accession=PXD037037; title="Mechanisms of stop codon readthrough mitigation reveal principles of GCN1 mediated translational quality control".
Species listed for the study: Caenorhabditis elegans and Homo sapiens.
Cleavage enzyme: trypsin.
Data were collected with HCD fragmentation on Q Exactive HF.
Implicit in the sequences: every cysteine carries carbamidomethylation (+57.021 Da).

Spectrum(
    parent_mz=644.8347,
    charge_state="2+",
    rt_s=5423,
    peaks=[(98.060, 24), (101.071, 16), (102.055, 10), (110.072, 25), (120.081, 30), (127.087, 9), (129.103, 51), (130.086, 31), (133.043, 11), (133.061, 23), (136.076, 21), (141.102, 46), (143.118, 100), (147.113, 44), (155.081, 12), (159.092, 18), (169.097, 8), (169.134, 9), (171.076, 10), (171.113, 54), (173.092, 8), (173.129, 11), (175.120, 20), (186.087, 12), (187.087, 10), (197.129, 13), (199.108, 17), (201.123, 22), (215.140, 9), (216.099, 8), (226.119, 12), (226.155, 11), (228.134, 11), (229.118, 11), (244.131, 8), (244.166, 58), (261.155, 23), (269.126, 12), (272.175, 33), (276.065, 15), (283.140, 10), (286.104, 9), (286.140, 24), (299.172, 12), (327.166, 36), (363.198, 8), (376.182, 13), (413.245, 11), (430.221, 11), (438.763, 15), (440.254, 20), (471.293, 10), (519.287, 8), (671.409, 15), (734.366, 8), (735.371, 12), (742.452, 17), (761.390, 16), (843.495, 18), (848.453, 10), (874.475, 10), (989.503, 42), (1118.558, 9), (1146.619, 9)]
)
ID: GIDCTASLNLPK
P(correct): 0.99
Also possible: nothing close
Calculated mass: 1287.6493 Da | Backbone bonds with an ion: 8 of 11 | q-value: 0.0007 | Source protein: Dihydrolipoyl dehydrogenase, mitochondrial (dld-1, O17953) | Position in protein: 97-108 | Taxon: Caenorhabditis elegans | Stretches of unproven order: G1-I2, S7-L8, N9-L10
Interpreted peaks: y1-H2O+ (129.103), y1-NH3+ (130.086), immonium C(cam) (133.043), a2+ (143.118), y1+ (147.113), b2+ (171.113), y2-H2O+ (226.155), y2+ (244.166), b3+ (286.140), y8-H2O++ (413.245), y4+ (471.293), y6+ (671.409), y7+ (742.452), y8+ (843.495), y10+ (1118.558)